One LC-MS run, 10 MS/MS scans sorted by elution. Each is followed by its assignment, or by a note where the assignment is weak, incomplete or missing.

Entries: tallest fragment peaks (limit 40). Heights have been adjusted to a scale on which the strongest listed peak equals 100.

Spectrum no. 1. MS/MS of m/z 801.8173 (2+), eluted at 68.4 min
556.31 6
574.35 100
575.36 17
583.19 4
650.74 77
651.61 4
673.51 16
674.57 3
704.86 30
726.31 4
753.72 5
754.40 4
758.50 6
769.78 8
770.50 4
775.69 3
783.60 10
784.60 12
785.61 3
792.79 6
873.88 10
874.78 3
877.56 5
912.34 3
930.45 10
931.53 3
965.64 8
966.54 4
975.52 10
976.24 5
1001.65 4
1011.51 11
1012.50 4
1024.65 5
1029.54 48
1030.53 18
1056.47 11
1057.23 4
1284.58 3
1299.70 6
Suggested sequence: C[Propionamide]EC[Carbamidomethyl]DM[Oxidation]GFVPSADGK
Match probability: 75%
Annotation:
y6: 574.35
y7: 673.51
y9: 877.56
y10: 1024.65
y12: 1299.70
y12²⁺: 650.74
b5: 726.31
b7: 930.45
b8: 1029.54
b11: 1284.58
b7-H2O: 912.34
b8-H2O: 1011.51
y6 13C: 575.36
y7 13C: 674.57
b7 13C: 931.53
b8 13C: 1030.53

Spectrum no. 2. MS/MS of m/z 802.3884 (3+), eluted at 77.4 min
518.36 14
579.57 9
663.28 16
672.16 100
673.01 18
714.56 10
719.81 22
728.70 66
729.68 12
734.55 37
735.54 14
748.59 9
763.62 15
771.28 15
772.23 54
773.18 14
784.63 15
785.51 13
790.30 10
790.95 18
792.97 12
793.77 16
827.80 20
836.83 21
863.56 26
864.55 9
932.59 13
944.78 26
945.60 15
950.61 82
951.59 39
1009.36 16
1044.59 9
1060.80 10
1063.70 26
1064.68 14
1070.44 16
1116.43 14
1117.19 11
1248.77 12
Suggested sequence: KGC[Carbamidomethyl]QQGQGAEINAISEN[Deamidated]TETLR
Match probability: 85%
Molecular formula: C96H161N31O39S; Precursor error: +6.0 ppm; Backbone bonds with an ion: 9 of 21; Order taken from the database: K1-E10, N12-A13, N17-T18, T20-L21
Annotation:
y4: 518.36
y6: 734.55
y7: 863.56
y8: 950.61
y9: 1063.70
y11: 1248.77
b10: 1044.59
b11²⁺: 579.57
b13²⁺: 672.16
b14²⁺: 728.70
b15²⁺: 772.23
b16²⁺: 836.83
b18²⁺: 944.78
b19²⁺: 1009.36
b21²⁺: 1116.43
y8-H2O: 932.59
y6 13C: 735.54
y7 13C: 864.55
y8 13C: 951.59
y9 13C: 1064.68

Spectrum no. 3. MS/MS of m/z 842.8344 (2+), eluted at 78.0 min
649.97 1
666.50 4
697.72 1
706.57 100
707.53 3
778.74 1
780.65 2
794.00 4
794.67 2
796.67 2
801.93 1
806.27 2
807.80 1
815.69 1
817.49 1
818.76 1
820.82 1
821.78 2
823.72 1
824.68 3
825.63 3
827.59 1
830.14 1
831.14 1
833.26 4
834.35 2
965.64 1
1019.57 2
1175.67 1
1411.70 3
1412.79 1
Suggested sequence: unknown

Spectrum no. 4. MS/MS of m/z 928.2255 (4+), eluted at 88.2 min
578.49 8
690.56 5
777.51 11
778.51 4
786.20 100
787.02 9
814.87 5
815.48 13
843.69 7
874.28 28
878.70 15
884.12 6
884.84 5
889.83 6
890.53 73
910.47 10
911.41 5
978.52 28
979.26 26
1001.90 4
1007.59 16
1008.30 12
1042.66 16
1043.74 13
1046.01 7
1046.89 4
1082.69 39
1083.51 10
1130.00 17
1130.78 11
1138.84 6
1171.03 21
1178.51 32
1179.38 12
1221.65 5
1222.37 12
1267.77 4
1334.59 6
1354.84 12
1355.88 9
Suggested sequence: AQPPAPQSPPAPQSPPAGTLSGLSQ[Deamidated]THPSQQHVGLSR
Match probability: 25%
Other candidates: AQPPAPQSPPAPQSPPAGTLSGLSQTHPSQ[Deamidated]QHVGLSR, probability 25%; AQPPAPQSPPAPQSPPAGTLSGLSQTHPSQQ[Deamidated]HVGLSR, probability 25%
The site of the modification is ambiguous.
Annotation, taking the likeliest candidate:
y17²⁺: 910.47
y20²⁺: 1046.01
y22²⁺: 1130.00
y23²⁺: 1178.51
y23³⁺: 786.20
y24²⁺: 1222.37
y24³⁺: 815.48
y26²⁺: 1334.59
y26³⁺: 890.53
y32³⁺: 1082.69
y34³⁺: 1138.84
b7: 690.56
b8: 777.51
b11: 1042.66
b13: 1267.77
b14: 1354.84
b19²⁺: 889.83
b11 13C: 1043.74
b14 13C: 1355.88

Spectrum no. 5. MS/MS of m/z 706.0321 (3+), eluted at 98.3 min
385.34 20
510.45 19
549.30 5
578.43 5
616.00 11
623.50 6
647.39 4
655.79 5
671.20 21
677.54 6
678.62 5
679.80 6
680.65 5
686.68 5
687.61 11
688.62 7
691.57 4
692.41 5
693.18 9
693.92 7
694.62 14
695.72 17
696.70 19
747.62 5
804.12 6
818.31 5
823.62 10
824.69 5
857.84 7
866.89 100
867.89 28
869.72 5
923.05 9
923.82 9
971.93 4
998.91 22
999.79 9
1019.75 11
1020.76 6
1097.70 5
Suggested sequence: C[Propionamide]PLPGTAKEEPVEALTFSR
Match probability: 75%
Annotation:
y4: 510.45
y5: 623.50
y6: 694.62
y7: 823.62
y9: 1019.75
y15²⁺: 818.31
y16²⁺: 866.89
y17²⁺: 923.05
y17³⁺: 616.00
b3: 385.34
b10: 1097.70
b12²⁺: 647.39
b14²⁺: 747.62
b15²⁺: 804.12
y6-NH3: 677.54
y7 13C: 824.69
y9 13C: 1020.76

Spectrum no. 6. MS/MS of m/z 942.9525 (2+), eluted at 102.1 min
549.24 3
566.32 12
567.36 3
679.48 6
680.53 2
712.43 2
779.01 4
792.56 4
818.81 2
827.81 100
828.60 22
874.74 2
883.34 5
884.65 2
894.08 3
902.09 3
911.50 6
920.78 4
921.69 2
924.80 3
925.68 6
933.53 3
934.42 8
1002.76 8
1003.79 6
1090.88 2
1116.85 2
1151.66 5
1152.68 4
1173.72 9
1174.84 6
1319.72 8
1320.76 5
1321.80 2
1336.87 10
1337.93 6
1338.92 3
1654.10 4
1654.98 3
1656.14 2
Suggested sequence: C[Carbamidomethyl]APGYYGNPLLIGSTC[Propionamide]K
Match probability: 70%
Annotation:
y5: 566.32
y6: 679.48
y7: 792.56
y9: 1002.76
y10: 1116.85
y11: 1173.72
y12: 1336.87
y14²⁺: 779.01
y15: 1654.10
y15²⁺: 827.81
b6: 712.43
b8: 883.34
b12: 1319.72
y5 13C: 567.36
y6 13C: 680.53
y9 13C: 1003.79
y11 13C: 1174.84
b12 13C: 1320.76
y12 13C: 1337.93
y15 13C: 1654.98

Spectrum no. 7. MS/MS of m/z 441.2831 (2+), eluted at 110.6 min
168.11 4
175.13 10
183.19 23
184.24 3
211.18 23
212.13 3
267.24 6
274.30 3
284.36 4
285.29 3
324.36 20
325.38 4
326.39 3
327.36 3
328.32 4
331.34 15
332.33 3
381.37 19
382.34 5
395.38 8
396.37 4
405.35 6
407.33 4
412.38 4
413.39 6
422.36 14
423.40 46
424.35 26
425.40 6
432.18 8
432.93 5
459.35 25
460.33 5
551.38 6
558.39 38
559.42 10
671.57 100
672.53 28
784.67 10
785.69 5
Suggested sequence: PLLVQGVR
Match probability: 99%
Molecular formula: C40H72N12O10; Precursor error: +2.5 ppm; Backbone bonds with an ion: 7 of 7; Order taken from the database: none
Annotation:
y1: 175.13
y2: 274.30
y3: 331.34
y4: 459.35
y5: 558.39
y6: 671.57
y7: 784.67
b2: 211.18
b3: 324.36
b4: 423.40
b5: 551.38
b4-H2O: 405.35
a2: 183.19
a4: 395.38
precursor-H2O²⁺: 432.18
y4 13C: 460.33
y5 13C: 559.42
y6 13C: 672.53
y7 13C: 785.69

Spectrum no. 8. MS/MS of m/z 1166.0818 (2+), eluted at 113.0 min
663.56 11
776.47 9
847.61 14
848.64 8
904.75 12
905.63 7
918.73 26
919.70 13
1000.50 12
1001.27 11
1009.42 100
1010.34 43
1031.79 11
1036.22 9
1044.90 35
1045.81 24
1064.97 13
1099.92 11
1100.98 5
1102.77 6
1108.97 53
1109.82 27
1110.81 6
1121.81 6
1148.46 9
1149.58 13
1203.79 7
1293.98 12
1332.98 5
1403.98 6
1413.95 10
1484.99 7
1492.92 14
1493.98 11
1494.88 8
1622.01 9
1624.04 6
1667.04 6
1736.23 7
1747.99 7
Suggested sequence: DKAPGQLEC[Carbamidomethyl]ETAIAALNSC[Carbamidomethyl]LR[Methyl]
Match probability: 85%
Molecular formula: C96H163N29O34S2; Precursor error: +5.7 ppm; Backbone bonds with an ion: 13 of 20; Order taken from the database: P4-L7, N17-R21
Annotation:
y5: 663.56
y6: 776.47
y7: 847.61
y8: 918.73
y9: 1031.79
y10: 1102.77
y11: 1203.79
y12: 1332.98
y13: 1492.92
y14: 1622.01
y18²⁺: 1009.42
y19²⁺: 1044.90
y20²⁺: 1108.97
b13: 1413.95
b14: 1484.99
y20-H2O²⁺: 1099.92
y7 13C: 848.64
y8 13C: 919.70
y13 13C: 1493.98

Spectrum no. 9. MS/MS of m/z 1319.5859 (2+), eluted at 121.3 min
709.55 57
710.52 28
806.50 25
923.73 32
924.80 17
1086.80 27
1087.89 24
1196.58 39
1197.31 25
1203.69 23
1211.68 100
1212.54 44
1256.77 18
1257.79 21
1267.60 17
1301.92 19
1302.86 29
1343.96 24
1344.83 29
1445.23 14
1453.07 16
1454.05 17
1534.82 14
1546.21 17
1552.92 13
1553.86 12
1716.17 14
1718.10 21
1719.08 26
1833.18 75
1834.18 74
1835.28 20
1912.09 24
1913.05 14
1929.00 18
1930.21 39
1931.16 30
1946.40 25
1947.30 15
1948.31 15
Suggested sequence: DC[Carbamidomethyl]SQAMLN[Deamidated]GDTTSGLYTIYLNGDK
Match probability: 80%
Annotation:
y6: 709.55
y8: 923.73
y9: 1086.80
y11: 1256.77
y12: 1343.96
y14: 1546.21
y16: 1718.10
y17: 1833.18
b7: 806.50
b15: 1552.92
b18: 1930.21
b15-H2O: 1534.82
b18-H2O: 1912.09
y6 13C: 710.52
y8 13C: 924.80
y9 13C: 1087.89
b15 13C: 1553.86
y16 13C: 1719.08
y17 13C: 1834.18
b18 13C: 1931.16

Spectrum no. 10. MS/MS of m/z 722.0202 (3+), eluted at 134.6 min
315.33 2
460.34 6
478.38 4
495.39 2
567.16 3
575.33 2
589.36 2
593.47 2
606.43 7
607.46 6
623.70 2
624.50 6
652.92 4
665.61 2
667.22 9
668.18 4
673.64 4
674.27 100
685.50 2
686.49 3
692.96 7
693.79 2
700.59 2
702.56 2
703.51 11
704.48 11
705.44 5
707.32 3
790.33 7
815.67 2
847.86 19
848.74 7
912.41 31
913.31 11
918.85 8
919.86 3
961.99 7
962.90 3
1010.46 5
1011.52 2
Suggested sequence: not identified

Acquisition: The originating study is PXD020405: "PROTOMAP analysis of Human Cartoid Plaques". In terms of species, the sample is from Homo sapiens. Conditions of this sample: material: carotid atherosclerotic plaque tissue; clinical group: carotid atherosclerosis; method: SDS-PAGE in-gel tryptic digest, label-free LC-MS/MS; fraction: gel band 2. The proteins underwent trypsin digestion. Peptides were fragmented with CID. Low-resolution MS/MS; allow 0.5 m/z on fragment masses.